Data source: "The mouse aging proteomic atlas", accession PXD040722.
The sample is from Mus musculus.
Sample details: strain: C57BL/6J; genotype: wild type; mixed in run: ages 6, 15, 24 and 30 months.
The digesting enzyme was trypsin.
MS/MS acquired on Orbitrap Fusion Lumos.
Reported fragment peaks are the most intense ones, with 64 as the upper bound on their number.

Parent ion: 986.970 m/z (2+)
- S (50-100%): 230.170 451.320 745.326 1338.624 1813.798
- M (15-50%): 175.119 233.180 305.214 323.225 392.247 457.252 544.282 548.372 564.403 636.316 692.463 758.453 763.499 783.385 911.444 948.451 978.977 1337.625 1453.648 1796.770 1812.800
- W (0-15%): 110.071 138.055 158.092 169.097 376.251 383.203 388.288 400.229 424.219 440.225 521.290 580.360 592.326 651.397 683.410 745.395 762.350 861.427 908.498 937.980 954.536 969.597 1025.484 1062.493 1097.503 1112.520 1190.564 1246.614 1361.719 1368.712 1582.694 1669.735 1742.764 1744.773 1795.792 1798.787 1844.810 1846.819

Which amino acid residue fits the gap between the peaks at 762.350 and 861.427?
The spacing of 99.077 matches valine (V), whose residue mass is 99.068.

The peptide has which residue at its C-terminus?
R, arginine.

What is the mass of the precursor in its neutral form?
It comes to 1971.925 Da, via (m/z − 1.00728) × 2.

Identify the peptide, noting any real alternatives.
(+304.21)-SEDFQNSVW(+31.99)SGPAGR, probable

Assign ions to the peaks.
158.092 -> y1-NH3 | 175.119 -> y1 | 305.214 -> tag ion | 383.203 -> y4-NH3 | 392.247 -> b1 | 400.229 -> y4 | 440.225 -> y5-NH3 | 457.252 -> y5 | 521.290 -> b2 | 544.282 -> y6 | 636.316 -> b3 | 745.326 -> y7-NH3 | 762.350 -> y7 | 783.385 -> b4 | 861.427 -> y8 | 911.444 -> b5 | 948.451 -> y9 | 1025.484 -> b6 | 1062.493 -> y10 | 1112.520 -> b7 | 1190.564 -> y11 | 1337.625 -> y12

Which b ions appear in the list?
b1, b2, b3, b4, b5, b6 and b7.

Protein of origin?
Elongation factor-like GTPase 1 (Efl1, Q8C0D5), residues 840 to 854.

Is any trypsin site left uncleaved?
No, none.